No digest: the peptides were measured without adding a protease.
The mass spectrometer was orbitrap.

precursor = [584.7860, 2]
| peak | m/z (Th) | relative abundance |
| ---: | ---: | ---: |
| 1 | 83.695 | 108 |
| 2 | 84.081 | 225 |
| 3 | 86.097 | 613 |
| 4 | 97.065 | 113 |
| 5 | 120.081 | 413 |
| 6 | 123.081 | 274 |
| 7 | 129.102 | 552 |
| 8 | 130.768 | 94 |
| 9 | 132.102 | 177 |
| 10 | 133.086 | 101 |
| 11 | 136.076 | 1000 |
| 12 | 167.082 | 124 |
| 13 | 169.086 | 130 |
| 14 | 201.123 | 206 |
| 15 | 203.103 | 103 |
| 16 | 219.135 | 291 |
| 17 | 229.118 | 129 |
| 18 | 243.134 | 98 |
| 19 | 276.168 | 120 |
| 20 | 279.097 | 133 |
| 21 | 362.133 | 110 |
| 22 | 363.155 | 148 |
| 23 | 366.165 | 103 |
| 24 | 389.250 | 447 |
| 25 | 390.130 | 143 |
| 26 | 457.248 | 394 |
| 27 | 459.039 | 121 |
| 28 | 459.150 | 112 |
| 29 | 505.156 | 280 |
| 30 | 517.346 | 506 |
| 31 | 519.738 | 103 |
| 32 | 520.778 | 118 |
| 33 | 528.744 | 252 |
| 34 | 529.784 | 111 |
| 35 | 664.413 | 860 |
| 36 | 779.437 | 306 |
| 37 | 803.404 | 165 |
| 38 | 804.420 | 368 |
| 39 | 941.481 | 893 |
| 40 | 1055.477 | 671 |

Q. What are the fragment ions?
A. 132.102 (y1 +I), 389.250 (y3 +TR), 517.346 (y4 +K), 664.413 (y5 +F), 779.437 (y6 +D), 390.130 (b3 +[Gln->pyro-Glu]-QDY), 505.156 (b4 +D), 362.133 (a3), 276.168 (internal FK), 279.097 (internal DY), 84.081 (imm(K-17)), 86.097 (imm(L/I)), 120.081 (imm(F)), 136.076 (imm(Y))

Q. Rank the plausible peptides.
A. [Gln->pyro-Glu]-QDYDFKTRI, 0.99

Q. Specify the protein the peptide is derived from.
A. Glioma pathogenesis-related protein 1 (GLIPR1, P48060), residues 122 to 130.

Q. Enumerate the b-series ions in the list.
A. b3 and b4.

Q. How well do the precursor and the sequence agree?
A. The theoretical m/z is 584.7853, which gives an error of +1.2 ppm.